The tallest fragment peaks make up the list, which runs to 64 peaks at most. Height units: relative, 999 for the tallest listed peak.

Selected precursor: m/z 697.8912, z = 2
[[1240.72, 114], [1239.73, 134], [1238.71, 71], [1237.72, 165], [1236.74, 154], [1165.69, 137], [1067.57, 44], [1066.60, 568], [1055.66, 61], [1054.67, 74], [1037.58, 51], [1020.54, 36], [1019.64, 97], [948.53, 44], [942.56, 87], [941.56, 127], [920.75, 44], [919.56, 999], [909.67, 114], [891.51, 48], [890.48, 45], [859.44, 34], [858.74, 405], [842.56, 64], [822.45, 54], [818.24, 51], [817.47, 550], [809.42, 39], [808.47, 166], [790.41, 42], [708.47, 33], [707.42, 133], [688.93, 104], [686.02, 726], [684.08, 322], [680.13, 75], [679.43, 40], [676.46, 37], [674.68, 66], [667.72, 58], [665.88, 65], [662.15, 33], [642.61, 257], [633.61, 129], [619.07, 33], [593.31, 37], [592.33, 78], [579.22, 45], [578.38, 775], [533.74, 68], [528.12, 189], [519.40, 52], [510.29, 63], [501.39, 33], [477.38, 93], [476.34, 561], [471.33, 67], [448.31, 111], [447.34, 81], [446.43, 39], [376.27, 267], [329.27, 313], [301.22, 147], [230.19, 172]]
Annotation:
376.27,y1
447.34,y2
578.38,y3
822.45,y5
919.56,y6
1066.60,y7
533.74,y7(2+)
329.27,b1
476.34,b2
817.47,b5
948.53,b6
1019.64,b7
676.46,y4-17
301.22,a1
448.31,a2
688.93,precursor-18(2+)
477.38,b2 iso1
579.22,y3 iso1
920.75,y6 iso1
1020.54,b7 iso1
1067.57,y7 iso1
Assignment: [TMT6plex]-VFPEDMAK[TMT6plex] [firm]
Modified residues: a TMT 6/10/11-plex tag on the N-terminus and a TMT 6/10/11-plex tag on K8 | Monoisotopic mass: 1393.7681 Da | Precursor error: -0.2 ppm | Protein's organism: Homo sapiens | Order taken from the database: E4-D5

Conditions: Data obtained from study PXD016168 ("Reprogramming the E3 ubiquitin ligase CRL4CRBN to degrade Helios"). The sample was taken from Homo sapiens. Sample conditions: run type: fraction series; strain: Jurkat; material: cells; health: T-cell acute lymphoblastic leukemia cell line; time: 4 hours; tmt channels: vehicle (DMSO) x3, ALV1 1 µM, ALV2 1 µM; fraction: 10. The sample was digested using trypsin. Mass spectrometer Orbitrap Fusion Lumos, fragmentation CID. Fragment m/z values are accurate only to about 0.5.